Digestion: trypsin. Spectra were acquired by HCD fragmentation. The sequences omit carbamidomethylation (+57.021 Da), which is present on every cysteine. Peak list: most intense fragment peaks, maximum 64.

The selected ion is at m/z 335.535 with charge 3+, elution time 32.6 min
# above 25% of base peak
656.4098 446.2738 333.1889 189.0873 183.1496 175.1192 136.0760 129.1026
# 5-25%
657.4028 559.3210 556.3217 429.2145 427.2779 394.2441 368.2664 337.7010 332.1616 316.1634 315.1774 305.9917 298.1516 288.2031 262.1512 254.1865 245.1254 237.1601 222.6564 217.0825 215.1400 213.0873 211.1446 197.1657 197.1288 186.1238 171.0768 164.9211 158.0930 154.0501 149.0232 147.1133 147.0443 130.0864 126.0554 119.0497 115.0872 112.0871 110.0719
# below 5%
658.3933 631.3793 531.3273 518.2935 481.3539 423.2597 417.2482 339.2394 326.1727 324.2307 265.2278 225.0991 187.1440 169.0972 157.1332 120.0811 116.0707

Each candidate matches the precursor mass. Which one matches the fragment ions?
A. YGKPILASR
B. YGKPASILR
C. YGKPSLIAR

Best fit: A

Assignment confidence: 0.99
Fragment ions:
- immonium R-NH3, 112.0871
- immonium Y, 136.0760
- y(1)-NH3, 158.0930
- y(1), 175.1192
- internal-PI-CO, 183.1496
- internal-GK, 186.1238
- internal-PI, 211.1446
- y(2)-NH3, 245.1254
- y(2), 262.1512
- y(3)-H2O, 315.1774
- y(3)-NH3, 316.1634
- internal-PIL, 324.2307
- b(3)-NH3, 332.1616
- y(3), 333.1889
- internal-KPI, 339.2394
- b(4)-NH3, 429.2145
- y(4), 446.2738
- a(5), 531.3273
- b(5), 559.3210
- y(6), 656.4098